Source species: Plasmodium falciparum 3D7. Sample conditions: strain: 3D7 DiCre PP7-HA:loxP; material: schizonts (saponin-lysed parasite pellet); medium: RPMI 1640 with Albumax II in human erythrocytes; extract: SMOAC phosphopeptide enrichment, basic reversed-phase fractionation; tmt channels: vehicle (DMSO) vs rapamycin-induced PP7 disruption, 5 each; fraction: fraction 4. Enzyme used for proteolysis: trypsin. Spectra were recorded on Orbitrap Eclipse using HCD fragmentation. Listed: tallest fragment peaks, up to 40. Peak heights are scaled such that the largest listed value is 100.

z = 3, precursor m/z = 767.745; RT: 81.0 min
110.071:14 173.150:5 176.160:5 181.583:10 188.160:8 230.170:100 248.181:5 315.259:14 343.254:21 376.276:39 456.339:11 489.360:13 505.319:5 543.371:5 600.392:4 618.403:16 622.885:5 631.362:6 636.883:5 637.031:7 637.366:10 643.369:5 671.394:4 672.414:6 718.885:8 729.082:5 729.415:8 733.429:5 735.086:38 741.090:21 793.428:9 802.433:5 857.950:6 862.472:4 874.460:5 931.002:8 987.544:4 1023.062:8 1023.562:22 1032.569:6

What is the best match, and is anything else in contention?
[TMT6plex]-IISEK[TMT6plex]NES[Phospho]EDEIK[TMT6plex]
Conf.: confident

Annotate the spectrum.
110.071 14 ?
173.150 5 ?
176.160 5 ?
181.583 10 ?
188.160 8 ?
230.170 100 whole tag
248.181 5 ?
315.259 14 a1
343.254 21 b1
376.276 39 y1
456.339 11 b2
489.360 13 y2
505.319 5 ?
543.371 5 b3
600.392 4 y3-H2O
618.403 16 y3
622.885 5 ?
631.362 6 ?
636.883 5 b7²⁺
637.031 7 ?
637.366 10 ?
643.369 5 ?
671.394 4 b8-H3PO4²⁺
672.414 6 b4
718.885 8 ?
729.082 5 ?
729.415 8 ?
733.429 5 y4
735.086 38 precursor-H3PO4³⁺
741.090 21 ?
793.428 9 b10-H3PO4²⁺
802.433 5 ?
857.950 6 b11-H3PO4²⁺
862.472 4 y5
874.460 5 y11-H3PO4²⁺
931.002 8 y12-H3PO4²⁺
987.544 4 ?
1023.062 8 ?
1023.562 22 ?
1032.569 6 ?

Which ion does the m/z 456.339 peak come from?
m/z 456.339 is due to b2, that is, the first 2 residues (II), charge 1+.

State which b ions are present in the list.
b1, b2, b3, b4 and b7.